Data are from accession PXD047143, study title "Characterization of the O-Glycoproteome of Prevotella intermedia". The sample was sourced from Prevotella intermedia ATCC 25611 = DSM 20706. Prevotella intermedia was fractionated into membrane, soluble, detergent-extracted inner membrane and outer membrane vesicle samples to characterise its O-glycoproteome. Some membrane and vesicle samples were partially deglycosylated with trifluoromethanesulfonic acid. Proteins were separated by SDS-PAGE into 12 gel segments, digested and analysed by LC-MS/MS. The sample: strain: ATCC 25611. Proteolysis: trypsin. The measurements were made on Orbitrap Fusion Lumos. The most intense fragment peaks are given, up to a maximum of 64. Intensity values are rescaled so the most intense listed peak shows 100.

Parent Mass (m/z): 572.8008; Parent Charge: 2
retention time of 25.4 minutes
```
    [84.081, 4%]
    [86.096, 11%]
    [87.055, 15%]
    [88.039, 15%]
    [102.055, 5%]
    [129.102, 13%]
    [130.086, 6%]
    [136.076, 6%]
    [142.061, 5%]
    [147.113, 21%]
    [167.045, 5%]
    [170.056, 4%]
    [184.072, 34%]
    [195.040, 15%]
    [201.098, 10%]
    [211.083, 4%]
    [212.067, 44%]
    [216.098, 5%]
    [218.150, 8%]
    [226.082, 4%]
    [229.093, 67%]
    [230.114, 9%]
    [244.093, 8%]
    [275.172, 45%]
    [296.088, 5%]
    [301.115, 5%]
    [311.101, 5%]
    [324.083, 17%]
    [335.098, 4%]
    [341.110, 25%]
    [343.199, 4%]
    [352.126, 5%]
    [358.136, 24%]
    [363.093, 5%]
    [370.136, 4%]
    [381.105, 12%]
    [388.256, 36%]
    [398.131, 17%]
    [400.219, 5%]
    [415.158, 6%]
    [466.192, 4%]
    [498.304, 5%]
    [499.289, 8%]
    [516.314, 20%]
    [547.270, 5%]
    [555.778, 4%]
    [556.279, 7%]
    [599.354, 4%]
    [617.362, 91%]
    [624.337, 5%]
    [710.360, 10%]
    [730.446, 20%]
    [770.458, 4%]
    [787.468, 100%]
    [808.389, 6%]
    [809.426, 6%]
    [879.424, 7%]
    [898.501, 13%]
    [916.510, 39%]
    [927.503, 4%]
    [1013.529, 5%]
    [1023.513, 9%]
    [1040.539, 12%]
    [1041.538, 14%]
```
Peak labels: 147.113 y1 +K, 218.150 y2 +A, 275.172 y3 +G, 388.256 y4 +L, 516.314 y5 +Q, 617.362 y6 +T, 730.446 y7 +L, 787.468 y8 +G, 916.510 y9 +E, 229.093 b2 +NN, 358.136 b3 +E, 415.158 b4 +G, 129.102 y1-H2O, 130.086 y1-NH3, 499.289 y5-NH3, 599.354 y6-H2O, 898.501 y9-H2O, 1013.529 y10-NH3, 211.083 b2-H2O, 212.067 b2-NH3, 341.110 b3-NH3, 398.131 b4-NH3, 87.055 a1, 201.098 a2, 216.098 int NE-CO, 226.082 int NE-H2O, 230.114 int TQ, 244.093 int NE, 301.115 int NEG, 343.199 int LTQ, 400.219 int GLTQ, 84.081 imm. K-NH3, 86.096 imm. L/I, 102.055 imm. E
Hits:
  NNEGLTQLGAK (high, 99%)
Formula: C47H81N15O18; Matched intensity: 74%; From protein: NADPH-dependent 7-cyano-7-deazaguanine reductase (queF, A0A0H5B2C2); Position in protein: 4-14; Observed mass: 1143.587 Da